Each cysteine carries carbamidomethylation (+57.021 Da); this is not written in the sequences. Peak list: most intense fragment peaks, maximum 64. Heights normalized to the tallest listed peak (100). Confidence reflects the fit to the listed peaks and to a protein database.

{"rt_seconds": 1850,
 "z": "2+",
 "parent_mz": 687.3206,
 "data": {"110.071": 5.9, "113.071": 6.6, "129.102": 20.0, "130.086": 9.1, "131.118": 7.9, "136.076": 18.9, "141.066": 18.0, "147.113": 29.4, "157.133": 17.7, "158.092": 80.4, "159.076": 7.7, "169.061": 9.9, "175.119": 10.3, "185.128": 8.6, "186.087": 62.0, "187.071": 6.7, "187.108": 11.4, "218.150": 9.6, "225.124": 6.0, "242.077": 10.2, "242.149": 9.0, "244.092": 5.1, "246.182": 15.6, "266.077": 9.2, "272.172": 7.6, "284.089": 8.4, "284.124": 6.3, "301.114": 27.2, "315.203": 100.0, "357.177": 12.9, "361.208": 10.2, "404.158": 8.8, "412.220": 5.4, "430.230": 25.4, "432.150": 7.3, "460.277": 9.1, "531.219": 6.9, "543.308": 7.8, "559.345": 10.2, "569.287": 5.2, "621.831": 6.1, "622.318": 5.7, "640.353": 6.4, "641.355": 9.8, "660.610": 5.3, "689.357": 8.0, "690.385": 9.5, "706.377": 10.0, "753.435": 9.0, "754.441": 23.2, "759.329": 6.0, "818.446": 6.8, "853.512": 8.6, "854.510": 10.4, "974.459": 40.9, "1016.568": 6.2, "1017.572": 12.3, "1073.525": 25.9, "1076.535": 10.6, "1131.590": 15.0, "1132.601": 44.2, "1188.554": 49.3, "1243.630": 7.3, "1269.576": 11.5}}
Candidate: NADVD[-18.0106]GNYLDPAK
Confidence in the match: good, 85%
Competing matches: nothing close
Modified residues: dehydration on D5; Chemical formula: C59H88N16O22; Calculated monoisotopic mass: 1372.6259 Da; Mass error: +0.5 ppm; Intensity explained: 57%; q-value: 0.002; Observed mass: 1372.627 Da; Order taken from the database: N1-A2, D5-N7
Annotation:
* 147.113 = y(1)
* 218.150 = y(2)
* 315.203 = y(3)
* 430.230 = y(4)
* 543.308 = y(5)
* 706.377 = y(6)
* 974.459 = y(9)
* 1073.525 = y(10)
* 1188.554 = y(11)
* 186.087 = b(2)
* 301.114 = b(3)
* 129.102 = y(1)-H2O
* 130.086 = y(1)-NH3
* 412.220 = y(4)-H2O
* 689.357 = y(6)-NH3
* 169.061 = b(2)-NH3
* 284.089 = b(3)-NH3
* 158.092 = a(2)
* 159.076 = internal AD-CO
* 187.071 = internal AD
* 284.124 = internal DPA
* 432.150 = internal D[-18.0106]GNY
* 136.076 = Y immonium

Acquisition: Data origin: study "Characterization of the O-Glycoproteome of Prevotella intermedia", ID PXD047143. The sample analysed here came from Prevotella intermedia ATCC 25611 = DSM 20706. Recorded for this sample: strain: ATCC 25611. Protein digestion was performed with trypsin. The peptides were measured on Orbitrap Fusion Lumos.